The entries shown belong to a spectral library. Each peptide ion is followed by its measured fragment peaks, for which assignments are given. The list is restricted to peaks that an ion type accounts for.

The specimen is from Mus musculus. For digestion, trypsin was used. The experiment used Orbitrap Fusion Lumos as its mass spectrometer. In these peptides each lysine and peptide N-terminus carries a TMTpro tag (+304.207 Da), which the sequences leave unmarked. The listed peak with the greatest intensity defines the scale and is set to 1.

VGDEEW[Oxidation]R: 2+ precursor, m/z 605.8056
158.092: 0.14 <y1-NH3>,
175.118: 0.60 <y1>,
305.213: 0.24 <whole tag>,
359.182: 0.13 <y2-H2O>,
360.166: 0.26 <y2-NH3>,
376.287: 0.12 <a1>,
377.192: 0.87 <y2>,
404.282: 0.25 <b1>,
461.303: 0.08 <b2>,
506.234: 0.28 <y3>,
576.330: 0.55 <b3>,
617.270: 0.09 <y4-H2O>,
635.277: 1.00 <y4>,
677.382: 0.13 <a4>,
705.373: 0.34 <b4>,
750.306: 0.05 <y5>,
790.303: 0.07 <y6-NH3>,
806.419: 0.17 <a5>,
807.326: 0.24 <y6>,
834.415: 0.55 <b5>
Match probability: 90%

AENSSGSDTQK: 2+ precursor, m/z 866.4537
305.213: 0.58 <whole tag>,
348.255: 0.29 <a1>,
376.250: 0.64 <b1>,
451.318: 1.00 <y1>,
505.292: 0.49 <b2>,
579.376: 0.32 <y2>,
619.335: 0.39 <b3>,
680.424: 0.93 <y3>,
706.366: 0.25 <b4>,
793.398: 0.16 <b5>,
795.451: 0.23 <y4>,
850.416: 0.15 <b6>,
857.444: 0.24 <precursor-H2O++>,
857.940: 0.51 <precursor-NH3++>,
882.482: 0.15 <y5>,
937.449: 0.14 <b7>,
939.499: 0.26 <y6>,
1026.531: 0.31 <y7>,
1052.475: 0.90 <b8>,
1113.565: 0.27 <y8>,
1153.525: 0.25 <b9>,
1227.609: 0.27 <y9>,
1281.584: 0.35 <b10>,
1356.651: 0.31 <y10>
Match probability: 99%